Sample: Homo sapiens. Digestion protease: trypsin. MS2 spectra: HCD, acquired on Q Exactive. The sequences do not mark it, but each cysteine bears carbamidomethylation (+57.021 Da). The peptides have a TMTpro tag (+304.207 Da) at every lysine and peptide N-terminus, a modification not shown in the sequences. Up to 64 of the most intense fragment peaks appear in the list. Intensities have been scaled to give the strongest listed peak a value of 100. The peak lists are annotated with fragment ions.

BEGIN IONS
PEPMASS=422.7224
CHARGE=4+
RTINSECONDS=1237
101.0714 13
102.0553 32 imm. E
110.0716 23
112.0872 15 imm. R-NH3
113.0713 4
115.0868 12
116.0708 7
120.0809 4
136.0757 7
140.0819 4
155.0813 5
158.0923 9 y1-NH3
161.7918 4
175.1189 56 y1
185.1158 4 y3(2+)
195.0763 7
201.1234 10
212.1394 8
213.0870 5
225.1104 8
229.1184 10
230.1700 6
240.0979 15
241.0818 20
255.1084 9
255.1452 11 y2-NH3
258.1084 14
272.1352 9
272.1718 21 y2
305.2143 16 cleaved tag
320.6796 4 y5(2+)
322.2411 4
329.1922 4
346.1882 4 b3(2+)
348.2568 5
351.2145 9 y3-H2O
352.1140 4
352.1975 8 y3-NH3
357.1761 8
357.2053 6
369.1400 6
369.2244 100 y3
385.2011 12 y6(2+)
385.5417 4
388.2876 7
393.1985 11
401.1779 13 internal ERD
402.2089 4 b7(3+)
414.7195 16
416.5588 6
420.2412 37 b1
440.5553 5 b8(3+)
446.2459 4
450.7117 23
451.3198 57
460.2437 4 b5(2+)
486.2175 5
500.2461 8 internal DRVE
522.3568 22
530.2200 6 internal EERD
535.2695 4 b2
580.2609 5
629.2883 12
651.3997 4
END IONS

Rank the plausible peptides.
  DDRVEERDPPR (99%)

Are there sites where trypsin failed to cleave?
Number missed: 2, directly after R3 and R7.

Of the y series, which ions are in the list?
y1, y2, y3, y5 and y6.